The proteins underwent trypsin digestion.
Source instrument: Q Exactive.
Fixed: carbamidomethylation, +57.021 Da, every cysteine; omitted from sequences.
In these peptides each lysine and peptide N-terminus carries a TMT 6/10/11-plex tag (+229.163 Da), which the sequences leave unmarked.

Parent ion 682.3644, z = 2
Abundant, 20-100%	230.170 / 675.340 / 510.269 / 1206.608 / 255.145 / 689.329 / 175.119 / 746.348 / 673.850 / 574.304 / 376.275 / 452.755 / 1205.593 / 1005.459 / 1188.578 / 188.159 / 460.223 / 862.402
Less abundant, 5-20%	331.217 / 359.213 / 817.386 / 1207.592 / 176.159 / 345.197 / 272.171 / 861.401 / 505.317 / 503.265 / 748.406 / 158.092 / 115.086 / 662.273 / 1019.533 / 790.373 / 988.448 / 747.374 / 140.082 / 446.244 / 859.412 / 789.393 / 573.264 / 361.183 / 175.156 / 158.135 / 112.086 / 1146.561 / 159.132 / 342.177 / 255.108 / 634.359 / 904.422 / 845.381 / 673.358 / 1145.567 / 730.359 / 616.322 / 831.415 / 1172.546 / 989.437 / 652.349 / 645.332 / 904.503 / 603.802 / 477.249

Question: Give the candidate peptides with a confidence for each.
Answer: DDRNEEK (99%)

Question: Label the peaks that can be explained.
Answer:
ion	m/z
y(1)	376.275
y(2)	505.317
y(3)	634.359
y(4)	748.406
y(5)	904.503
y(5)^2	452.755
y(6)	1019.533
y(6)^2	510.269
b(1)	345.197
b(2)	460.223
b(3)	616.322
b(5)	859.412
b(6)	988.448
a(5)	831.415
parent-18^2	673.358
parent-17^2	673.850
Imm-R-17	112.086
cleaved tag	230.170

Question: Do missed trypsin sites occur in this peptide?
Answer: Yes; the enzyme missed 1, after R3.